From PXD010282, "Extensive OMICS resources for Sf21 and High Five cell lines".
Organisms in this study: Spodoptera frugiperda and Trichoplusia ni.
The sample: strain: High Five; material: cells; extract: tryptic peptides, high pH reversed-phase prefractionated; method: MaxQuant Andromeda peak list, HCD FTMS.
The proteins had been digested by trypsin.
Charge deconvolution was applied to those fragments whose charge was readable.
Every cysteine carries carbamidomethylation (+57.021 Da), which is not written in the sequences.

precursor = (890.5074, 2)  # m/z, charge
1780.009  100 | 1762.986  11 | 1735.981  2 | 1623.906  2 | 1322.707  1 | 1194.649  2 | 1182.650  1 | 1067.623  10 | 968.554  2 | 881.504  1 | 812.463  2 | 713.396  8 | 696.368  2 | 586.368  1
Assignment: RTGAIVDVPVGEQLLGR
Conf.: 90%
PTMs: none | Calculated monoisotopic mass: 1779.0003 Da | Precursor mass error: -0.0 ppm | Intensity explained: 91% | Bond coverage: 6 of 16 | Residues whose order the peaks leave open: T2-V6, P9-E12, L14-R17
Explained peaks:
1780.009  100 = precursor | 1762.986  11 = n/a | 1735.981  2 = n/a | 1623.906  2 = y16 | 1322.707  1 = b13 | 1194.649  2 = b12 | 1182.650  1 = y11 | 1067.623  10 = y10 | 968.554  2 = y9 | 881.504  1 = precursor-18^2+ | 812.463  2 = b8 | 713.396  8 = b7 | 696.368  2 = b7-17 | 586.368  1 = y5